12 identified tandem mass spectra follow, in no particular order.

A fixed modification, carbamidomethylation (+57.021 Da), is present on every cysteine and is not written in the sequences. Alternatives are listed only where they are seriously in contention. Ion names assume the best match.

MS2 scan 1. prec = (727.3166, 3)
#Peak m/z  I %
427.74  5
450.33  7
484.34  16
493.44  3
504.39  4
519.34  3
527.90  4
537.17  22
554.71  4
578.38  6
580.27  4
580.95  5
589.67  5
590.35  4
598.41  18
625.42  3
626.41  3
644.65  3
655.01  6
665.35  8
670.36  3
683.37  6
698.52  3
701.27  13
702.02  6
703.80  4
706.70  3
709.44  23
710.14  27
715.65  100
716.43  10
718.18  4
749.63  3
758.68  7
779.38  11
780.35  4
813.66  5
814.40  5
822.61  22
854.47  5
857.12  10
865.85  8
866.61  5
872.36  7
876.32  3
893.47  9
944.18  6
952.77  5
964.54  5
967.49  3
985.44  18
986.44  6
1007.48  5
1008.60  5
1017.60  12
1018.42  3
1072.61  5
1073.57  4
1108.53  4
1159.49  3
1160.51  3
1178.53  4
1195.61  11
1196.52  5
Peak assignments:
- y7, 985.44
- y8, 1072.61
- y9, 1159.49
- b6, 665.35
- b8, 893.47
- b10, 1108.53
- b11, 1195.61
- b11 2+, 598.41
- y7-H2O, 967.49
- y7 isotope, 986.44
- y8 isotope, 1073.57
- b11 isotope, 1196.52
Match: ADSYEVIDQSSDCLQMYR
Est. probability: 90%
Not ruled out: none
Matched intensity: 17%
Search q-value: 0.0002
Stretches of unproven order: A1-V6, I7-D8, D12-R18

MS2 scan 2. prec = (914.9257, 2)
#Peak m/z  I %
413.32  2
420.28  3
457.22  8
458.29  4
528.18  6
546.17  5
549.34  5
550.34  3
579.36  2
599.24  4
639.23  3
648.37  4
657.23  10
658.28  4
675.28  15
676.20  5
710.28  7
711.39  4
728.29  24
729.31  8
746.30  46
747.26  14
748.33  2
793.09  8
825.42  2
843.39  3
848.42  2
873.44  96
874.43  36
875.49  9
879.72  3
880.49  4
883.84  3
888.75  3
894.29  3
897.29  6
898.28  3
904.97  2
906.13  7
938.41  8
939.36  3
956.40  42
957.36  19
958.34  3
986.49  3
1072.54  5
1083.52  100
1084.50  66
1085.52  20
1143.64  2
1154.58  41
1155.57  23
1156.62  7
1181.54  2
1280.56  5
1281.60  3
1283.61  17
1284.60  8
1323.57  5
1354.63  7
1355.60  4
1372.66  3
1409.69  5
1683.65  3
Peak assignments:
- y4, 420.28
- y5, 549.34
- y6, 648.37
- y8, 873.44
- y9, 986.49
- y10, 1083.52
- y11, 1154.58
- y12, 1283.61
- y13, 1354.63
- b5, 546.17
- b6, 675.28
- b7, 746.30
- b8, 843.39
- b9, 956.40
- b11, 1181.54
- b12, 1280.56
- b13, 1409.69
- b4-H2O, 457.22
- b5-H2O, 528.18
- b6-H2O, 657.23
- b7-H2O, 728.29
- b8-H2O, 825.42
- b9-H2O, 938.41
- b6-H2O isotope, 658.28
- b6 isotope, 676.20
- b7-H2O isotope, 729.31
- b7 isotope, 747.26
- y8 isotope, 874.43
- b9-H2O isotope, 939.36
- b9 isotope, 957.36
- y10 isotope, 1084.50
- y11 isotope, 1155.57
- b12 isotope, 1281.60
- y12 isotope, 1284.60
- y13 isotope, 1355.60
Match: DETEAEAPIPQVESGEK
Est. probability: 99%
Not ruled out: none
Matched intensity: 83%
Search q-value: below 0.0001
Stretches of unproven order: D1-E4, P10-Q11, S14-K17

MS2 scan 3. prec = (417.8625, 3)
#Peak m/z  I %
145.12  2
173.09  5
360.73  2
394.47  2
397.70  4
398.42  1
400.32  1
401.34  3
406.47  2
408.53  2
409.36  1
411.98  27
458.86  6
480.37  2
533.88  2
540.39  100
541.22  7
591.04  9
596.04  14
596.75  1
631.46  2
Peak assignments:
- y7 2+, 458.86
- y8 2+, 540.39
- y8 3+, 360.73
- y9 2+, 591.04
- y9 3+, 394.47
- b2, 173.09
- precursor-H2O 3+, 411.98
Match: ATYDFVHNER
Est. probability: 90%
Not ruled out: none
Matched intensity: 77%
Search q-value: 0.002
Stretches of unproven order: D4-R10

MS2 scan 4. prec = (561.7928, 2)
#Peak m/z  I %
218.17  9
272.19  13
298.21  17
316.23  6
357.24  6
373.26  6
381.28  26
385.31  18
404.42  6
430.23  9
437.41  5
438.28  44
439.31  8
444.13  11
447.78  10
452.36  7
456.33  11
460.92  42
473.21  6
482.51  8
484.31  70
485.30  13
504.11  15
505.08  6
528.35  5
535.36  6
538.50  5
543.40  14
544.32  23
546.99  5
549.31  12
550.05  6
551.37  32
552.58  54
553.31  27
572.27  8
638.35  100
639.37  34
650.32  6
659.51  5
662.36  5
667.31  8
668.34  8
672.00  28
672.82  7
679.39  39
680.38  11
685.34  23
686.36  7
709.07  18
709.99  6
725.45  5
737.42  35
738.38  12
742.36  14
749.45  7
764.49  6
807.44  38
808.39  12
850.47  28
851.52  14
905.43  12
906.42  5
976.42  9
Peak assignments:
- y2, 218.17
- y3, 381.28
- y4, 438.28
- y5, 551.37
- y6, 679.39
- y7, 807.44
- y7 2+, 404.42
- y8 2+, 460.92
- b3, 316.23
- b4, 444.13
- b5, 572.27
- b6, 685.34
- b7, 742.36
- b8, 905.43
- b9, 976.42
- y6-NH3, 662.36
- b3-H2O, 298.21
- b6-H2O, 667.31
- b7-NH3, 725.45
- a5, 544.32
- precursor-H2O 2+, 552.58
- y4 isotope, 439.31
- y6 isotope, 680.38
- b6 isotope, 686.36
- y7 isotope, 808.39
- b8 isotope, 906.42
Match: DSLQQIGYAK
Est. probability: 99%
Not ruled out: none
Matched intensity: 44%
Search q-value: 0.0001
Stretches of unproven order: D1-S2

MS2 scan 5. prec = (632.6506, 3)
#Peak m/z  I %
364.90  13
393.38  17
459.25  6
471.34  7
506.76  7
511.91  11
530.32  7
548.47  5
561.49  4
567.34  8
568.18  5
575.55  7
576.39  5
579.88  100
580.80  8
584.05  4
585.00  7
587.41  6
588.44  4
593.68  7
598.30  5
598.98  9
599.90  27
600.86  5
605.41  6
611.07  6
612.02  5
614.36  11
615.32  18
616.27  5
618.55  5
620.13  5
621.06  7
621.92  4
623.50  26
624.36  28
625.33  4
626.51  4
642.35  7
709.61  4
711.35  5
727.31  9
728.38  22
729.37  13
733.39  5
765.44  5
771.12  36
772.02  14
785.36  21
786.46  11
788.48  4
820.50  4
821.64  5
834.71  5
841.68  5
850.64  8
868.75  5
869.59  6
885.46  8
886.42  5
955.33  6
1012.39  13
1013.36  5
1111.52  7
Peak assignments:
- y3, 459.25
- y4, 530.32
- y6, 728.38
- y6 2+, 364.90
- y7, 785.36
- y7 2+, 393.38
- y9 2+, 471.34
- y17 3+, 567.34
- y18 3+, 599.90
- b7, 642.35
- b11, 1012.39
- b11 2+, 506.76
- b12, 1111.52
- a7 or y5-NH3, 614.36
- b14-H2O 2+ or b7-H2O, 624.36
- y7 isotope, 786.46
- b11 isotope, 1013.36
Match: VPGPGAYSPEGVGPTAHFR
Est. probability: 99%
Not ruled out: none
Matched intensity: 33%
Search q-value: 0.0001
Stretches of unproven order: G3-Y7, S8-E10, P14-T15, H17-R19

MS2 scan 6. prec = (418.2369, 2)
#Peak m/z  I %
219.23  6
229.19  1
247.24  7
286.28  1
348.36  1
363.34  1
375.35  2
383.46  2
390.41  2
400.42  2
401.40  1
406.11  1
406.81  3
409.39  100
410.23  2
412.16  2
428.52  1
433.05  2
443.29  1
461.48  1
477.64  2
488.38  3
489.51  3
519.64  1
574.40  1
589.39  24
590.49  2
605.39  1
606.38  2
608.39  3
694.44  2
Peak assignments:
- y3, 375.35
- y4, 488.38
- y5, 589.39
- b2, 247.24
- a2, 219.23
- precursor-H2O 2+, 409.39
- y5 isotope, 590.49
Match: VFTIAER
Est. probability: 85%
Not ruled out: another sequence or form (15%)
Matched intensity: 78%
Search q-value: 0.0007
Stretches of unproven order: V1-F2, A5-R7

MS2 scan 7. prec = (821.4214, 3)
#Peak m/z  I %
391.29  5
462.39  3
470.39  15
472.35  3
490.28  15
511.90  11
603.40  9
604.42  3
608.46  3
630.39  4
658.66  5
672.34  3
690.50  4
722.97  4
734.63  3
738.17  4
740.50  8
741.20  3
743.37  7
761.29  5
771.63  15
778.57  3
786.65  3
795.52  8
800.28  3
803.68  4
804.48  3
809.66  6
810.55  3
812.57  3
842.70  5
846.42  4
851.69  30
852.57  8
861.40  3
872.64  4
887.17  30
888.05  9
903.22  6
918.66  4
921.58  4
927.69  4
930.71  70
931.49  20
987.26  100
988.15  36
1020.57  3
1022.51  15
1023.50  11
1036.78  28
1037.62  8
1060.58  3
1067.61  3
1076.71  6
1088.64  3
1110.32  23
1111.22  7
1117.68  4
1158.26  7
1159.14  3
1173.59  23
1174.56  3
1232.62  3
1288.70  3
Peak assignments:
- y10, 1022.51
- y10 2+, 511.90
- y15 2+, 771.63
- y16 2+, 851.69
- y17 2+, 887.17
- y18 2+, 930.71
- y19 2+, 987.26
- y20 2+, 1036.78
- y21 2+, 1110.32
- b4, 391.29
- b5, 490.28
- b6, 603.40
- b7, 690.50
- b8, 761.29
- y11-H2O, 1117.68
- b5-H2O, 472.35
- b7-H2O, 672.34
- b6 isotope, 604.42
- y10 isotope, 1023.50
Match: SGVFVISACGFDSIPAESGILHAK
Est. probability: 90%
Not ruled out: none
Matched intensity: 58%
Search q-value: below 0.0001
Stretches of unproven order: S1-V3, G10-I14, P15-K24

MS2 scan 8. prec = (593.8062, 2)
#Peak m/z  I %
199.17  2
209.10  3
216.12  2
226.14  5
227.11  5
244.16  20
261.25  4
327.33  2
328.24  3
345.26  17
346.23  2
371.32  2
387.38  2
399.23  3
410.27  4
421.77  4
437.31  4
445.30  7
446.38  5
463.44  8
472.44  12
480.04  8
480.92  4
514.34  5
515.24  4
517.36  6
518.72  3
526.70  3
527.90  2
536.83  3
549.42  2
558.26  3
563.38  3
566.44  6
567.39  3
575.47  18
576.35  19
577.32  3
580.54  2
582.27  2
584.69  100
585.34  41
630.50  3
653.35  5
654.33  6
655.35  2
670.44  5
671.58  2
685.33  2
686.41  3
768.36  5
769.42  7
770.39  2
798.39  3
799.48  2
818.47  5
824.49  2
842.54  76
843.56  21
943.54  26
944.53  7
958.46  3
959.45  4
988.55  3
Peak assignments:
- y4, 446.38
- y5, 517.36
- y6, 630.50
- y8, 842.54
- y9, 943.54
- y9 2+, 472.44
- b2, 244.16
- b6, 670.44
- b2-H2O, 226.14
- b6-NH3, 653.35
- a2, 216.12
- y3 or b3, 345.26
- precursor-H2O 2+, 584.69
- b6 isotope, 671.58
- y8 isotope, 843.56
- y9 isotope, 944.53
Match: NETPDLATGLR
Est. probability: 99%
Not ruled out: none
Matched intensity: 57%
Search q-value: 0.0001
Stretches of unproven order: N1-E2, P4-D5, T8-R11

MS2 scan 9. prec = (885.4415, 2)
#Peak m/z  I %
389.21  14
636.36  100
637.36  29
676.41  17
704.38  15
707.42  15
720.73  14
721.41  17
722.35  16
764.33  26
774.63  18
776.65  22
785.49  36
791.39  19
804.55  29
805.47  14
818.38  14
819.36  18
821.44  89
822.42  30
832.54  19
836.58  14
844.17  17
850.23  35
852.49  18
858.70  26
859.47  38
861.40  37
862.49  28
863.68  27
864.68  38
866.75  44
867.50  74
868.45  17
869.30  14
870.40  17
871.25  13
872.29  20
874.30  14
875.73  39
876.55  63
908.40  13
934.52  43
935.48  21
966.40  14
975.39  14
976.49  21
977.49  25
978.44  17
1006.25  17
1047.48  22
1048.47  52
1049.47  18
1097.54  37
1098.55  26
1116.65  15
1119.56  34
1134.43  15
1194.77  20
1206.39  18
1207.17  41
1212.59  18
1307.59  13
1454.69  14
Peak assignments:
- y5, 636.36
- y6, 707.42
- y7, 764.33
- y8, 821.44
- y9, 934.52
- y10, 1097.54
- y11, 1212.59
- y14 2+, 785.49
- b11, 1134.43
- b7-H2O, 818.38
- precursor-H2O 2+, 876.55
- y5 isotope, 637.36
- y8 isotope, 822.42
- y9 isotope, 935.48
- y10 isotope, 1098.55
Match: TVELDDYLGGAPVQHR
Est. probability: 99%
Not ruled out: none
Matched intensity: 33%
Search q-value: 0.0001
Stretches of unproven order: T1-V2, E3-D5, P12-R16

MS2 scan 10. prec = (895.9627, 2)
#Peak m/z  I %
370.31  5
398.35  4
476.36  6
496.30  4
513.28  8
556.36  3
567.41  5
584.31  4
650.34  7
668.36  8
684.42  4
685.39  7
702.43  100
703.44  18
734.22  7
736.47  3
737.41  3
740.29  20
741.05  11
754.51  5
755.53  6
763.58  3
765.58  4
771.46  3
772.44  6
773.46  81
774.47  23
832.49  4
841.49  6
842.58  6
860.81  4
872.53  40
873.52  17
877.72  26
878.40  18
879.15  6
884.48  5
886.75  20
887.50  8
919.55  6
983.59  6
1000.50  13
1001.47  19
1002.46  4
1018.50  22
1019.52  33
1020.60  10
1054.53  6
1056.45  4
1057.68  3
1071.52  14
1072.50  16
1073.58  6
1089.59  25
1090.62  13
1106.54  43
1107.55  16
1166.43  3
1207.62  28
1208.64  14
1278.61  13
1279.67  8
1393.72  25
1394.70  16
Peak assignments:
- y4, 476.36
- y6, 702.43
- y7, 773.46
- y8, 872.53
- y9, 1019.52
- y10, 1106.54
- y11, 1207.62
- y12, 1278.61
- y13, 1393.72
- b4, 398.35
- b5, 513.28
- b6, 584.31
- b8, 772.44
- b9, 919.55
- b10, 1018.50
- b11, 1089.59
- y6-H2O, 684.42
- b5-NH3, 496.30
- b6-NH3, 567.41
- b7-NH3, 668.36
- b10-H2O, 1000.50
- b10-NH3, 1001.47
- b11-H2O, 1071.52
- b11-NH3, 1072.50
- a4, 370.31
- a6, 556.36
- precursor-H2O 2+, 886.75
- y6 isotope, 703.44
- y7 isotope, 774.47
- y8 isotope, 873.52
- y9 isotope, 1020.60
- b11-NH3 isotope, 1073.58
- b11 isotope, 1090.62
- y10 isotope, 1107.55
- y11 isotope, 1208.64
- y12 isotope, 1279.67
- y13 isotope, 1394.70
Match: LGNIDATSFVAPETLDK
Est. probability: 99%
Not ruled out: none
Matched intensity: 79%
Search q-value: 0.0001
Stretches of unproven order: L1-I4, P12-E13, T14-K17

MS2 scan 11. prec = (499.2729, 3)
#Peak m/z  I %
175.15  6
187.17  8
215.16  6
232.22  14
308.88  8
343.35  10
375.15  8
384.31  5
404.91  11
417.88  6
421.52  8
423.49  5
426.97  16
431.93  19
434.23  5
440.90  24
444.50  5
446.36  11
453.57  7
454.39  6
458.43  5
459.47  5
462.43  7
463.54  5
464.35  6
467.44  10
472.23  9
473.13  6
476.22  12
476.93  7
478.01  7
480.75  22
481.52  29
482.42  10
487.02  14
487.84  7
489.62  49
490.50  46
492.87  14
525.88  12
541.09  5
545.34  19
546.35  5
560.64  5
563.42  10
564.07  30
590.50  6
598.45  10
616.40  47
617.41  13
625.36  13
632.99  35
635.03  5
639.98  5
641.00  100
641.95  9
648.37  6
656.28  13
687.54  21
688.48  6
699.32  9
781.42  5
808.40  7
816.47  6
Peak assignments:
- y1, 175.15
- y2, 232.22
- y4, 446.36
- y5, 545.34
- y6, 616.40
- y8, 816.47
- b4, 434.23
- b8 2+, 440.90
- b9 2+, 476.22
- b10 2+, 525.88
- b12 2+, 632.99
- y6-H2O, 598.45
- b8-H2O 2+, 431.93
- b9-H2O 2+, 467.44
- y5 isotope, 546.35
- y6 isotope, 617.41
Match: HKAPVM(ox)SIAVVDGR
Est. probability: 99%
Not ruled out: none
Matched intensity: 29%
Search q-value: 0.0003
Stretches of unproven order: H1-P4, V5-M6, S7-I8, V11-D12

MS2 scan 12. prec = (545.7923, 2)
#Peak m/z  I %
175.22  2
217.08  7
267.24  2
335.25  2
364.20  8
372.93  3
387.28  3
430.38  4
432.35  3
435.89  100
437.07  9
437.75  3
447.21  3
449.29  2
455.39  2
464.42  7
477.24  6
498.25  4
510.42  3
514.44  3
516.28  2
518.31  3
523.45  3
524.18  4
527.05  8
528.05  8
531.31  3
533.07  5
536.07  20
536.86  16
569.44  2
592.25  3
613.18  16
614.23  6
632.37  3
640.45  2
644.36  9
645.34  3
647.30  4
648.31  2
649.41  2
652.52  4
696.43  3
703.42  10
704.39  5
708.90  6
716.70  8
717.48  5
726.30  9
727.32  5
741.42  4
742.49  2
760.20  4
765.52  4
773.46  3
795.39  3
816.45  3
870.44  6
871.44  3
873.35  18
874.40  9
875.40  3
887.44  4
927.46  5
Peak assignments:
- y4, 430.38
- y6, 644.36
- y7, 773.46
- y8, 870.44
- y8 2+, 435.89
- y9, 927.46
- b4, 447.21
- b7, 760.20
- b8, 873.35
- y6 isotope, 645.34
- y8 isotope, 871.44
- b8 isotope, 874.40
Match: YGPEVDVIAK
Est. probability: 99%
Not ruled out: none
Matched intensity: 39%
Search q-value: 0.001
Stretches of unproven order: V5-D6, A9-K10

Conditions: The sample derives from Magallana gigas. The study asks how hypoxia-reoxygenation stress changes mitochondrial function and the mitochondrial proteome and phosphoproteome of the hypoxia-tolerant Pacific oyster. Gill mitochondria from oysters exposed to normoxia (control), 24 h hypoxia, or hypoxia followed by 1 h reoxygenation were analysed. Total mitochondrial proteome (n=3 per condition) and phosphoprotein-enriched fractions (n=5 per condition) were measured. For digestion, trypsin was used. Expect fragment mass errors of up to 0.5 m/z.